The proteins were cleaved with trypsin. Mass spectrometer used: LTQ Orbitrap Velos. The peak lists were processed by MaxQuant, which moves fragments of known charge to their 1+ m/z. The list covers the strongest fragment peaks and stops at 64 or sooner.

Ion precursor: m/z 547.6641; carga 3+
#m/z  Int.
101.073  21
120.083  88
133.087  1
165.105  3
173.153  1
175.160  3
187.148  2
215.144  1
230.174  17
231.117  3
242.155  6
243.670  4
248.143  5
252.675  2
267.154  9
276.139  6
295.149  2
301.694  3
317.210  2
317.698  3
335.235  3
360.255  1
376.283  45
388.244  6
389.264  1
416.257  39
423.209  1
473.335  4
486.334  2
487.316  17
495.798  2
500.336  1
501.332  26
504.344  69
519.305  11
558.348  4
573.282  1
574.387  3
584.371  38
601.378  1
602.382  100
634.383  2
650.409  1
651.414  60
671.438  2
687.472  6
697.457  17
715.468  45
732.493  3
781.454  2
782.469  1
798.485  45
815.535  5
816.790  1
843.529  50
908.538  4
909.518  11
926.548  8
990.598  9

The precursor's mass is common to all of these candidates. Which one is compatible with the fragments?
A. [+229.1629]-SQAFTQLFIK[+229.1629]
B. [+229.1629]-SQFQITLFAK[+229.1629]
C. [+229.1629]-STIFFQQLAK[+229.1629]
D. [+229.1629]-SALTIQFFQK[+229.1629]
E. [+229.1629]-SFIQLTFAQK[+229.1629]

Candidate D: [+229.1629]-SALTIQFFQK[+229.1629]. Matches among the b and y ions: 1 for A, 1 for B, 1 for C, 12 for D and 3 for E.

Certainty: 99%
Marked peaks: 376.283 = y1 | 504.344 = y2 | 252.675 = y2^2 | 651.414 = y3 | 798.485 = y4 | 926.548 = y5 | 317.210 = b1 | 388.244 = b2 | 501.332 = b3 | 602.382 = b4 | 715.468 = b5 | 843.529 = b6 | 990.598 = b7 | 486.334 = y2-H2O | 487.316 = y2-NH3 | 634.383 = y3-NH3 | 317.698 = y3-NH3^2 | 781.454 = y4-NH3 | 909.518 = y5-NH3 | 584.371 = b4-H2O | 697.457 = b5-H2O | 360.255 = a2 | 473.335 = a3 | 574.387 = a4 | 687.472 = a5 | 815.535 = a6 | 187.148 = internal LT-CO | 215.144 = internal LT | 242.155 = internal IQ | 248.143 = internal QF-CO | 267.154 = internal FF-CO | 276.139 = internal QF | 295.149 = internal FF | 423.209 = internal QFF | 101.073 = immonium Q | 120.083 = immonium F | 230.174 = whole tag